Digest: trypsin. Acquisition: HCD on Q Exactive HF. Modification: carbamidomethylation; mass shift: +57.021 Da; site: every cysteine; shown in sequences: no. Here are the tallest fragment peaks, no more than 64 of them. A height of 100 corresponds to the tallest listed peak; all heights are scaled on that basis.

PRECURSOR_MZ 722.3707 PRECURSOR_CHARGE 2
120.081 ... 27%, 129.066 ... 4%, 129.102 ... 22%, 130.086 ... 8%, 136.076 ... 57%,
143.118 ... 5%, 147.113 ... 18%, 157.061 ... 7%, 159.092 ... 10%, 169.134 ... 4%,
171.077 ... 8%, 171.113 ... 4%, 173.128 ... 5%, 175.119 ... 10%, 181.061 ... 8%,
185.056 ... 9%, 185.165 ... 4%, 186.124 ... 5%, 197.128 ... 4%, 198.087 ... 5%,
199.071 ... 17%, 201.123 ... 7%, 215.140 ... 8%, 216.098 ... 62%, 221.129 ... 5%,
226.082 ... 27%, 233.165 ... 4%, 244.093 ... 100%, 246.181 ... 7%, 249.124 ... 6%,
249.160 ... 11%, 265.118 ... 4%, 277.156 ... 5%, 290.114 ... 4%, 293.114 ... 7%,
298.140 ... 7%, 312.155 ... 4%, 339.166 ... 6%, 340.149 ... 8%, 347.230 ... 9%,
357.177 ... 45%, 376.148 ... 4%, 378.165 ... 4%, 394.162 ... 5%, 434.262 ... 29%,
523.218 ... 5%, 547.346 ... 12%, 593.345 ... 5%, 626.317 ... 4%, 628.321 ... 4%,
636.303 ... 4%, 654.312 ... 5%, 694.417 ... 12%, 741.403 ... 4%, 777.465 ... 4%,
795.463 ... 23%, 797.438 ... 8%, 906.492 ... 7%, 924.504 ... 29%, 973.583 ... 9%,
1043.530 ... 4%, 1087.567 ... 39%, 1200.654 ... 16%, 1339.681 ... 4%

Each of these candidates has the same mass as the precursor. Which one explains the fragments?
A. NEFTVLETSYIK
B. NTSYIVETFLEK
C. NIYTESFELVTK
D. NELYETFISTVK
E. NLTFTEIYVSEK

D, peptide NELYETFISTVK. b and y ions with a match: 3 for A, 2 for B, 2 for C, 12 for D and 1 for E.

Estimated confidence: very strong
Peaks accounted for:
- b2, 244.093
- a2, 216.098
- Imm-Y, 136.076
- b3, 357.177
- y9, 1087.567
- y4, 434.262
- y8, 924.504
- Imm-F, 120.081
- b2-18, 226.082
- y7, 795.463
- y1-18, 129.102
- y1, 147.113
- y10, 1200.654
- y5, 547.346
- y6, 694.417
- internal-LY-28, 249.160
- y3, 347.230
- y1-17, 130.086
- b3-17, 340.149
- internal-IS, 201.123
- internal-YE, 293.114
- y8-18, 906.492
- y2, 246.181
- internal-TF, 249.124
- b3-18, 339.166
- internal-YET, 394.162
- internal-TF-28, 221.129
- internal-IS-28, 173.128
- internal-LY, 277.156
- internal-YE-28, 265.118
- internal-YET-18, 376.148
- internal-ETF, 378.165